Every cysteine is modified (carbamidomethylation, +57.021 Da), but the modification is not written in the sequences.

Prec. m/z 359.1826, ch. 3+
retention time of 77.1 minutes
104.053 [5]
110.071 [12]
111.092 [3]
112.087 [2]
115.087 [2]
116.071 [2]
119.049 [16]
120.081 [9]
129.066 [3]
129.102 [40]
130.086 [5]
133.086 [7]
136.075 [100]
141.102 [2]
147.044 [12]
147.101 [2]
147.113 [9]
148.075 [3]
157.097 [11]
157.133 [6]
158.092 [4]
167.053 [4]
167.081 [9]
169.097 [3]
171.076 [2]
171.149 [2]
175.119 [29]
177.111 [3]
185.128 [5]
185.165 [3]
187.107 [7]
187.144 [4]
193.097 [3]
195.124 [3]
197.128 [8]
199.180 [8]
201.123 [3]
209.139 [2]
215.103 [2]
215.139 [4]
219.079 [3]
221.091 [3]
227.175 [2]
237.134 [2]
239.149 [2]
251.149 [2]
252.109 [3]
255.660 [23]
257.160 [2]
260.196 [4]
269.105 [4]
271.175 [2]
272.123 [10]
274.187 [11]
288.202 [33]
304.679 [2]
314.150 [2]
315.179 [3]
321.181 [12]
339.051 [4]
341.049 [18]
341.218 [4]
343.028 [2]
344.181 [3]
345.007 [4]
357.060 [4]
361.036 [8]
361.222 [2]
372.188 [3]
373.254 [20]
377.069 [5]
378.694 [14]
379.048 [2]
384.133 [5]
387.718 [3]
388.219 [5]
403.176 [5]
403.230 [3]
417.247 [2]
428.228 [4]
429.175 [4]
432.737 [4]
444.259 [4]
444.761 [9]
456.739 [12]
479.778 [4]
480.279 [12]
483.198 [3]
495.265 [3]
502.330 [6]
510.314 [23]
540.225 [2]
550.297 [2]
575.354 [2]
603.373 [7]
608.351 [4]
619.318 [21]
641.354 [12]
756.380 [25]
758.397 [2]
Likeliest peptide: YGVDMHVVR - firm
Mods: none; Calculated monoisotopic mass: 1074.5280 Da; Explained intensity: 53%; Bond coverage: 8 of 8; Protein match: Band 4.1-like protein 4B (EPB41L4B, Q9H329); Protein positions: 272-280; Order taken from the database: none
Fragment assignments:
- 104.053: imm. M
- 110.071: imm. H
- 112.087: imm. R-NH3
- 129.102: internal GV-CO
- 136.075: imm. Y
- 157.097: internal GV
- 158.092: y1-NH3
- 175.119: y1
- 187.107: internal VD-CO
- 193.097: a2
- 209.139: internal HV-CO
- 215.103: internal VD
- 221.091: b2
- 237.134: internal HV
- 255.660: y4^2+
- 257.160: y2-NH3
- 269.105: internal MH
- 272.123: internal GVD
- 274.187: y2
- 321.181: y5^2+
- 373.254: y3
- 378.694: y6^2+
- 384.133: internal DMH
- 428.228: y7^2+
- 456.739: y8^2+
- 483.198: internal VDMH
- 510.314: y4
- 641.354: y5
- 756.380: y6

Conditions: The biological material was derived from Homo sapiens. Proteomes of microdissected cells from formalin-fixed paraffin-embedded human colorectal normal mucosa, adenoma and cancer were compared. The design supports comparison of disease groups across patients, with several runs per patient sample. Frag. method: HCD.